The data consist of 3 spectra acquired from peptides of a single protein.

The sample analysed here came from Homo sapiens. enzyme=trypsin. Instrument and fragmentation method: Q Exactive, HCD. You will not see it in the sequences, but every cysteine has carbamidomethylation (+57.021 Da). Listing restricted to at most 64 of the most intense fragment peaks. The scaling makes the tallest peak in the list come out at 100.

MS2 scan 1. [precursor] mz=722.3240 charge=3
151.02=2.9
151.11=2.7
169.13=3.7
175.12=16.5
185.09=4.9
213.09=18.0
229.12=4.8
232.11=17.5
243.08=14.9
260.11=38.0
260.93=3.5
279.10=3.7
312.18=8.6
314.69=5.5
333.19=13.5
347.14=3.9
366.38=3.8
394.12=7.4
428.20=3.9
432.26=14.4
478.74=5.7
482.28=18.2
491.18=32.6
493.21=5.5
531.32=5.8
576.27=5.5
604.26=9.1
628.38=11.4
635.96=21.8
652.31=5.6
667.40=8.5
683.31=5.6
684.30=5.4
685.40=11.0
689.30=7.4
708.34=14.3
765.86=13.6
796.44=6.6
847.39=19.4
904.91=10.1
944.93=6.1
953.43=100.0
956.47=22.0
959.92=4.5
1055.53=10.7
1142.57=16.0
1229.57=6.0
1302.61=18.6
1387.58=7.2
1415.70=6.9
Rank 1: VCPDYDLCSVCEGKGLHR
Est. probability: 99%
Fragment matches:
151.02=2.9 "unknown"
151.11=2.7 "unknown"
169.13=3.7 "unknown"
175.12=16.5 "y1"
185.09=4.9 "internal-PD-CO"
213.09=18.0 "internal-PD"
229.12=4.8 "internal-DL"
232.11=17.5 "a2"
243.08=14.9 "unknown"
260.11=38.0 "b2"
260.93=3.5 "unknown"
279.10=3.7 "internal-DY"
312.18=8.6 "y2"
314.69=5.5 "unknown"
333.19=13.5 "unknown"
347.14=3.9 "internal-CSV"
366.38=3.8 "unknown"
394.12=7.4 "internal-DYD"
428.20=3.9 "unknown"
432.26=14.4 "unknown"
478.74=5.7 "y8++"
482.28=18.2 "y4"
491.18=32.6 "internal-PDYD"
493.21=5.5 "unknown"
531.32=5.8 "unknown"
576.27=5.5 "unknown"
604.26=9.1 "internal-PDYDL"
628.38=11.4 "unknown"
635.96=21.8 "y16+++"
652.31=5.6 "unknown"
667.40=8.5 "y6"
683.31=5.6 "unknown"
684.30=5.4 "unknown"
685.40=11.0 "unknown"
689.30=7.4 "y17+++"
708.34=14.3 "y12++"
765.86=13.6 "y13++"
796.44=6.6 "y7"
847.39=19.4 "y14++"
904.91=10.1 "y15++"
944.93=6.1 "unknown"
953.43=100.0 "y16++"
956.47=22.0 "y8"
959.92=4.5 "unknown"
1055.53=10.7 "y9"
1142.57=16.0 "y10"
1229.57=6.0 "unknown"
1302.61=18.6 "y11"
1387.58=7.2 "unknown"
1415.70=6.9 "y12"

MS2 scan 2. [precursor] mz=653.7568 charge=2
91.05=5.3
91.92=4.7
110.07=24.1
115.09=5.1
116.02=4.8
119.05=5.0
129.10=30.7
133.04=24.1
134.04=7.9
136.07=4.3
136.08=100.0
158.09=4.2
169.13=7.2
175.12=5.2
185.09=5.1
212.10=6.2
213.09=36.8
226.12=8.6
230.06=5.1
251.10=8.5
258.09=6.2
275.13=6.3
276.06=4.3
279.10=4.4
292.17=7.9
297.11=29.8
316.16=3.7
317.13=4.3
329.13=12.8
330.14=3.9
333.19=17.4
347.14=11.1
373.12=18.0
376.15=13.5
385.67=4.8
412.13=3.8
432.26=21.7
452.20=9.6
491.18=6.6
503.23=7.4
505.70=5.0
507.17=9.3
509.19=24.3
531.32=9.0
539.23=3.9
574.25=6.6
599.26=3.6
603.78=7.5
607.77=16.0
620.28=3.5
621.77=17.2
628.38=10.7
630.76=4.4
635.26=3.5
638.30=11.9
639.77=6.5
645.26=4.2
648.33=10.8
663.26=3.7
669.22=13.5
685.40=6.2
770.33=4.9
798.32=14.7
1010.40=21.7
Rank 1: YKCSVCPDYD
Est. probability: 99%
Fragment matches:
91.05=5.3 "unknown"
91.92=4.7 "unknown"
110.07=24.1 "unknown"
115.09=5.1 "unknown"
116.02=4.8 "unknown"
119.05=5.0 "unknown"
129.10=30.7 "unknown"
133.04=24.1 "imm(C(cam))"
134.04=7.9 "y1"
136.07=4.3 "unknown"
136.08=100.0 "imm(Y)"
158.09=4.2 "unknown"
169.13=7.2 "unknown"
175.12=5.2 "unknown"
185.09=5.1 "unknown"
212.10=6.2 "unknown"
213.09=36.8 "unknown"
226.12=8.6 "unknown"
230.06=5.1 "unknown"
251.10=8.5 "unknown"
258.09=6.2 "unknown"
275.13=6.3 "unknown"
276.06=4.3 "unknown"
279.10=4.4 "y2-H2O"
292.17=7.9 "b2"
297.11=29.8 "y2"
316.16=3.7 "unknown"
317.13=4.3 "unknown"
329.13=12.8 "internal-CSV-H2O"
330.14=3.9 "unknown"
333.19=17.4 "unknown"
347.14=11.1 "internal-CSV"
373.12=18.0 "internal-CPD"
376.15=13.5 "internal-PDY"
385.67=4.8 "unknown"
412.13=3.8 "y3"
432.26=21.7 "unknown"
452.20=9.6 "b3"
491.18=6.6 "y4-H2O"
503.23=7.4 "unknown"
505.70=5.0 "b8++"
507.17=9.3 "internal-CSVC"
509.19=24.3 "y4"
531.32=9.0 "unknown"
539.23=3.9 "b4"
574.25=6.6 "unknown"
599.26=3.6 "unknown"
603.78=7.5 "unknown"
607.77=16.0 "unknown"
620.28=3.5 "b5-H2O"
621.77=17.2 "unknown"
628.38=10.7 "unknown"
630.76=4.4 "unknown"
635.26=3.5 "unknown"
638.30=11.9 "b5"
639.77=6.5 "unknown"
645.26=4.2 "unknown"
648.33=10.8 "unknown"
663.26=3.7 "unknown"
669.22=13.5 "y5"
685.40=6.2 "unknown"
770.33=4.9 "a6"
798.32=14.7 "b6"
1010.40=21.7 "b8"

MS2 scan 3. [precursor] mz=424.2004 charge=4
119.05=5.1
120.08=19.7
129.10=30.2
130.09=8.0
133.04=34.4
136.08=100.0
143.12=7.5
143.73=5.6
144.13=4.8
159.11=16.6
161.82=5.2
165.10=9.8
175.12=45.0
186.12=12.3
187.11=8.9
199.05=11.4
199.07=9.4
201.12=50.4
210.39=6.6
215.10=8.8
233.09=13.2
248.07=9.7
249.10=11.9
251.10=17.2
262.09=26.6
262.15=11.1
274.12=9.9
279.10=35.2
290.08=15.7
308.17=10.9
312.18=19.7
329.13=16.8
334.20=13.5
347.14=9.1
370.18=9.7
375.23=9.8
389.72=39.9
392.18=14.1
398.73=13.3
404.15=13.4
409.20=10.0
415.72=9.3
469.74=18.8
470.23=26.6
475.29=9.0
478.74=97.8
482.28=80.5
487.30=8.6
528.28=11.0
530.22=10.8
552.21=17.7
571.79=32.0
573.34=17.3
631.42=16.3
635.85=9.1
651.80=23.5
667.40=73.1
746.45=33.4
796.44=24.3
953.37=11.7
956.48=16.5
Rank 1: YDLCSVCEGKGLHR
Est. probability: 99%
Fragment matches:
119.05=5.1 "unknown"
120.08=19.7 "unknown"
129.10=30.2 "unknown"
130.09=8.0 "unknown"
133.04=34.4 "imm(C(cam))"
136.08=100.0 "imm(Y)"
143.12=7.5 "unknown"
143.73=5.6 "unknown"
144.13=4.8 "unknown"
159.11=16.6 "internal-SV-CO"
161.82=5.2 "unknown"
165.10=9.8 "unknown"
175.12=45.0 "y1"
186.12=12.3 "internal-GK"
187.11=8.9 "internal-SV"
199.05=11.4 "unknown"
199.07=9.4 "unknown"
201.12=50.4 "unknown"
210.39=6.6 "unknown"
215.10=8.8 "unknown"
233.09=13.2 "unknown"
248.07=9.7 "internal-CS"
249.10=11.9 "unknown"
251.10=17.2 "a2"
262.09=26.6 "internal-CE-CO"
262.15=11.1 "unknown"
274.12=9.9 "internal-LC"
279.10=35.2 "b2"
290.08=15.7 "internal-CE"
308.17=10.9 "internal-GLH"
312.18=19.7 "y2"
329.13=16.8 "internal-CSV-H2O"
334.20=13.5 "y6++"
347.14=9.1 "internal-CSV"
370.18=9.7 "unknown"
375.23=9.8 "unknown"
389.72=39.9 "y7-H2O++"
392.18=14.1 "b3"
398.73=13.3 "y7++"
404.15=13.4 "unknown"
409.20=10.0 "unknown"
415.72=9.3 "unknown"
469.74=18.8 "y8-H2O++"
470.23=26.6 "y8-NH3++"
475.29=9.0 "unknown"
478.74=97.8 "y8++"
482.28=80.5 "y4"
487.30=8.6 "unknown"
528.28=11.0 "y9++"
530.22=10.8 "unknown"
552.21=17.7 "b4"
571.79=32.0 "y10++"
573.34=17.3 "unknown"
631.42=16.3 "unknown"
635.85=9.1 "unknown"
651.80=23.5 "y11++"
667.40=73.1 "y6"
746.45=33.4 "unknown"
796.44=24.3 "y7"
953.37=11.7 "unknown"
956.48=16.5 "y8"

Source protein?
Sequestosome-1 (SQSTM1, Q13501).

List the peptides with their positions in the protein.
YKCSVCPDYD (140-149), VCPDYDLCSVCEGKGLHR (144-161), YDLCSVCEGKGLHR (148-161).

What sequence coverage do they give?
Sequence coverage: 22/440 residues, 5%.